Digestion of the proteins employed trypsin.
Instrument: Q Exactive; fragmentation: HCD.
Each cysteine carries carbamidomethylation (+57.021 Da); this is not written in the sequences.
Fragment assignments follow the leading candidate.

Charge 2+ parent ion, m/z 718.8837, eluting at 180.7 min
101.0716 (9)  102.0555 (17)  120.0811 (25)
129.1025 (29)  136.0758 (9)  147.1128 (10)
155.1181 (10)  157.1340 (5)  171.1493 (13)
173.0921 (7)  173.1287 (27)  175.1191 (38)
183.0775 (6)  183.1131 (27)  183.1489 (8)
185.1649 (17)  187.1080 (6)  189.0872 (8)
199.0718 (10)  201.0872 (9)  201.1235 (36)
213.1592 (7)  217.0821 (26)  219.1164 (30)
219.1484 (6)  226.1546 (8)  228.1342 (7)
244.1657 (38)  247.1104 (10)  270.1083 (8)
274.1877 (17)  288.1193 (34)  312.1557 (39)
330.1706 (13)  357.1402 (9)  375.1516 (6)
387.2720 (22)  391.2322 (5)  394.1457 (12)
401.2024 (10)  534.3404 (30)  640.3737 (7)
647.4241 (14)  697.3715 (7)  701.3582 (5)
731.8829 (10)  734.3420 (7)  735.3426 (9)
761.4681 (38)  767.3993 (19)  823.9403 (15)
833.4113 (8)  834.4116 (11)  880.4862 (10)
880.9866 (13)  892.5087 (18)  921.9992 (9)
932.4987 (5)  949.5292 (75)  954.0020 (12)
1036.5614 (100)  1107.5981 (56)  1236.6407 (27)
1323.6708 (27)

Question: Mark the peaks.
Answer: 175.12 [y1+], 274.19 [y2+], 387.27 [y3+], 534.34 [y4+], 647.42 [y5+], 761.47 [y6+], 892.51 [y7+], 949.53 [y8+], 1036.56 [y9+], 1107.60 [y10+], 1236.64 [y11+], 1323.67 [y12+], 201.12 [b2+], 401.20 [b4+], 932.50 [y8-NH3+], 183.11 [b2-H2O+], 312.16 [b3-H2O+], 173.13 [a2+], 173.09 [internal EA-CO], 183.08 [internal EA-H2O], 185.16 [internal LV-CO], 189.09 [internal SE-CO], 199.07 [internal SE-H2O], 201.09 [internal EA], 213.16 [internal LV], 217.08 [internal SE], 228.13 [internal NL], 270.11 [internal SEA-H2O], 288.12 [internal SEA], 375.15 [internal SEAS], 102.06 [imm. E], 120.08 [imm. F]

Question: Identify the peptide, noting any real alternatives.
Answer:
1) ISEASGMNLFLVR [0.99]